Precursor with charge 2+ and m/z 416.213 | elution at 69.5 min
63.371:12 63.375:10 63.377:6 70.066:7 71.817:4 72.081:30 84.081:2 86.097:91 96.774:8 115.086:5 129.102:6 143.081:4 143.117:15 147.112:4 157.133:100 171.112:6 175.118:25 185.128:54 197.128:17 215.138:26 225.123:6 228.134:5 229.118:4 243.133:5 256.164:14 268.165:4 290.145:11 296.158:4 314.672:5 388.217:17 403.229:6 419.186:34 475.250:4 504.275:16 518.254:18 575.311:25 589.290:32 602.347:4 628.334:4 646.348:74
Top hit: ELAVEDR, probability 99%
Elemental formula: C34H58N10O14
Theoretical neutral mass: 830.4134 Da
Explained intensity: 39%
Backbone bonds with an ion: 5 of 6
Ions assigned:
y1	175.118
y2	290.145
y3	419.186
y4	518.254
y5	589.290
b2	243.133
b2-H2O	225.123
b3-H2O	296.158
a2	215.138
immonium V	72.081
immonium L/I	86.097

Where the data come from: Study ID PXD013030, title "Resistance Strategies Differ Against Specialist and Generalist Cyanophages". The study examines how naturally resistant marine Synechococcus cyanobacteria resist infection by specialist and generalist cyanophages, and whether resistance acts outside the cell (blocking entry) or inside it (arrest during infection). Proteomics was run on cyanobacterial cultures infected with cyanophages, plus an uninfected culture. Conditions of this sample: organism: Synechococcus; treatment: cyanophage infection. Proteolytic enzyme: trypsin. Fragmentation: HCD; instrument: Q Exactive.